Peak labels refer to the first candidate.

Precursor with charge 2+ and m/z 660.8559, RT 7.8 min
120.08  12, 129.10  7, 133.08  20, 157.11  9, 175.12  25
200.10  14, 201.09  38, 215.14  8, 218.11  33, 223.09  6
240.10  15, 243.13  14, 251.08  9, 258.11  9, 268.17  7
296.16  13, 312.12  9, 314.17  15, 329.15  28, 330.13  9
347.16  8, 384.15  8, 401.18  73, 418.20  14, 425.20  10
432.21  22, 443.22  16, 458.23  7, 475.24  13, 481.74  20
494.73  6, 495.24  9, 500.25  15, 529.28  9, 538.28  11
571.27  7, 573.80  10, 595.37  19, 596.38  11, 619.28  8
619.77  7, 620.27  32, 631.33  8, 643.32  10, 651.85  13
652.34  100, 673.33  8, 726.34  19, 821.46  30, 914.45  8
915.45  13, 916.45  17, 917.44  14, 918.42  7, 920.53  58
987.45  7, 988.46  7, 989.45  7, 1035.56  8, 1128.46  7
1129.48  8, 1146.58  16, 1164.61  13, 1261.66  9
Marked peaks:
* 157.11 = y1-H2O
* 175.12 = y1
* 384.15 = b3-NH3
* 401.18 = b3
* 432.21 = b7 2+
* 481.74 = b8 2+
* 500.25 = b4
* 529.28 = b9-H2O 2+
* 538.28 = b9 2+
* 573.80 = b10 2+
* 595.37 = y5
* 651.85 = precursor-H2O 2+
* 652.34 = precursor-NH3 2+
* 726.34 = b6
* 821.46 = y7
* 920.53 = y8
* 1035.56 = y9
* 1146.58 = b10
* 1164.61 = y10
Putative peptide: REDVPEHVIAR (prob. 0.99)
Formula: C56H93N19O18
Monoisotopic mass: 1319.6946 Da
Precursor error: +2.0 ppm
Intensity explained: 47%
Cleavages seen: 9 of 10
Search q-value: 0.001
Observed mass: 1319.697 Da

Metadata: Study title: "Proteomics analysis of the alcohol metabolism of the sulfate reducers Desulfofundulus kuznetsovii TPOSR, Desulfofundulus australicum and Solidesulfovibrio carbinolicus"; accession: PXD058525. Digest: trypsin. Data were collected with HCD fragmentation on Orbitrap Exploris 480.